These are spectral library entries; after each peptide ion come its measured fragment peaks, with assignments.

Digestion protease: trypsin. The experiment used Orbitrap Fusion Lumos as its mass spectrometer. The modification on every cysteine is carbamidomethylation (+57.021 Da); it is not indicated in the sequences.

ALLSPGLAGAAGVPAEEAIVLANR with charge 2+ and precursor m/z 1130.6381
> 155.081=7 [PG internal]
> 155.093=1
> 157.134=6 [a2]
> 172.107=4
> 173.127=1 [LS-CO internal]
> 175.118=5 [y1]
> 178.190=3
> 178.269=1
> 185.128=11 [b2]
> 201.123=5 [LS internal]
> 224.104=1 [SPG-H2O internal]
> 227.137=1
> 240.170=3
> 242.112=3 [SPG internal]
> 253.190=2
> 254.151=2 [GVP internal]
> 257.123=1 [GAAG internal]
> 268.165=15 [PGL internal]
> 272.138=2 [y2-NH3]
> 272.169=2
> 289.159=3 [y2]
> 298.139=3 [PAE internal]
> 298.211=5 [b3]
> 311.206=4
> 325.184=3 [AGVP internal]
> 327.200=4
> 339.202=13 [PGLA internal]
> 355.198=4 [LSPG internal]
> 360.197=5 [y3]
> 368.231=2
> 385.242=4 [b4]
> 387.131=2
> 391.196=3
> 396.221=4 [PGLAG internal]
> 410.240=3
> 413.243=2
> 426.231=5
> 427.178=2 [PAEE internal]
> 439.265=4
> 467.260=7 [PGLAGA internal]
> 473.284=6 [y4]
> 498.218=4 [PAEEA internal]
> 510.301=3
> 519.243=1
> 521.307=2 [b6-H2O]
> 538.294=6
> 539.312=7 [b6]
> 554.291=2
> 572.350=6 [y5]
> 577.306=2
> 595.322=7
> 610.344=2
> 611.310=3
> 624.407=2 [a7]
> 634.390=2 [b7-H2O]
> 652.401=2 [b7]
> 666.391=5
> 685.438=3 [y6]
> 694.389=9
> 705.423=2 [b8-H2O]
> 706.448=2
> 710.372=6
> 723.433=2 [b8]
> 756.467=9 [y7]
> 781.412=2
> 833.486=1 [b10-H2O]
> 838.405=7
> 885.515=7 [y8]
> 922.505=2
> 939.027=2
> 939.499=2
> 951.501=2
> 979.553=2 [b12]
> 991.523=1
> 1014.563=2 [y9]
> 1085.588=2 [y10]
> 1164.627=5 [y11-H2O]
> 1182.644=100 [y11]
> 1184.636=10
> 1244.642=2
> 1281.713=7 [y12]
> 1338.733=40 [y13]
> 1409.769=30 [y14]
> 1418.987=1
> 1480.794=4 [y15]
> 1481.818=6
> 1537.831=38 [y16]
> 1608.874=25 [y17]
> 1876.027=3 [y20]
> 1877.011=7
> 1877.982=2
How sure: near certain

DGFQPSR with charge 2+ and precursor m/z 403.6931
> 101.071=8 [immonium Q]
> 112.087=2 [immonium R-NH3]
> 115.086=1
> 120.081=100 [immonium F]
> 127.050=3
> 145.061=5 [a2]
> 158.092=3 [y1-NH3]
> 165.102=7
> 173.055=5 [b2]
> 175.119=25 [y1]
> 177.102=7 [GF-CO internal]
> 180.106=1
> 181.096=1
> 185.091=2 [PS internal]
> 189.086=2
> 202.119=2
> 205.097=2 [GF internal]
> 208.108=2
> 209.092=2
> 215.081=2
> 217.081=3
> 235.129=9 [y4-H2O(2+)]
> 245.124=4 [y2-NH3]
> 257.092=1
> 259.106=2
> 262.150=6 [y2]
> 274.118=13
> 276.133=6 [FQ internal]
> 302.113=3 [b3-H2O]
> 311.181=3
> 313.147=2 [QPS internal]
> 320.124=6 [b3]
> 324.168=1
> 337.150=1
> 341.192=6 [y3-H2O]
> 342.175=10 [y3-NH3]
> 359.203=98 [y3]
> 409.218=1
> 451.238=1
> 452.225=3
> 453.213=1
> 469.251=12 [y4-H2O]
> 470.235=28 [y4-NH3]
> 487.261=30 [y4]
> 634.329=8 [y5]
> 691.350=2 [y6]
> 701.333=6
> 814.440=1
How sure: near certain

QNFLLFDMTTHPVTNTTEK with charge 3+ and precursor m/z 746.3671
> 101.071=5 [a1]
> 104.053=2 [immonium M]
> 110.071=19 [immonium H]
> 120.081=36 [immonium F]
> 129.102=7 [y1-H2O]
> 130.086=6 [y1-NH3]
> 147.113=10 [y1]
> 169.134=2
> 181.061=7
> 185.092=2
> 197.103=3
> 198.087=9
> 199.181=5 [LL-CO internal]
> 209.055=3
> 225.098=13 [b2-H2O]
> 226.082=14 [b2-NH3]
> 227.175=3 [LL internal]
> 233.164=11 [FL-CO internal]
> 234.123=3 [NF-CO internal]
> 239.114=3 [TH internal]
> 240.135=3
> 243.108=17 [b2]
> 258.144=8 [y2-H2O]
> 261.159=10 [FL internal]
> 262.118=3 [NF internal]
> 263.102=6 [FD internal]
> 276.155=7 [y2]
> 298.174=3 [PVT internal]
> 316.136=2
> 328.128=7
> 345.155=17
> 356.121=2
> 372.166=9 [b3-H2O]
> 373.150=36 [b3-NH3]
> 374.239=2
> 375.201=4 [NFL internal]
> 376.185=8 [LFD internal]
> 377.201=6 [y3]
> 390.176=14 [b3]
> 394.143=2 [FDM internal]
> 440.228=3
> 441.212=9
> 443.202=2
> 457.255=2
> 458.238=12
> 477.175=2
> 478.250=5 [y4]
> 485.252=6 [b4-H2O]
> 486.236=12 [b4-NH3]
> 495.257=2
> 558.235=2
> 586.222=3
> 592.293=6 [y5]
> 596.298=3
> 598.331=7 [b5-H2O]
> 649.315=2
> 691.311=2
> 693.340=16 [y6]
> 705.300=6
> 715.277=4
> 726.331=3
> 733.284=4
> 741.026=2
> 743.354=4
> 750.372=2
> 792.410=6 [y7]
> 802.379=3 [y14-H2O(2+)]
> 818.382=4
> 828.370=4
> 846.381=5
> 860.426=10 [b7-H2O]
> 862.406=3
> 871.442=14 [y8-H2O]
> 889.461=100 [y8]
> 929.413=2
> 941.447=2
> 991.467=4 [b8-H2O]
> 1007.511=3
> 1008.510=7 [y9-H2O]
> 1026.521=26 [y9]
> 1042.499=2
> 1092.516=2 [b9-H2O]
> 1127.566=11 [y10]
> 1157.536=2
> 1175.551=4
> 1193.571=3 [b10-H2O]
> 1228.609=15 [y11]
> 1310.565=2
> 1311.607=2
> 1330.616=3 [b11-H2O]
> 1359.653=13 [y12]
> 1359.664=3
> 1456.671=4 [y13-H2O]
> 1474.681=19 [y13]
> 1526.741=2 [b13-H2O]
> 1621.748=34 [y14]
> 1734.835=27 [y15]
> 1847.917=9 [y16]
> 1994.984=4 [y17]
> 2219.078=8
How sure: near certain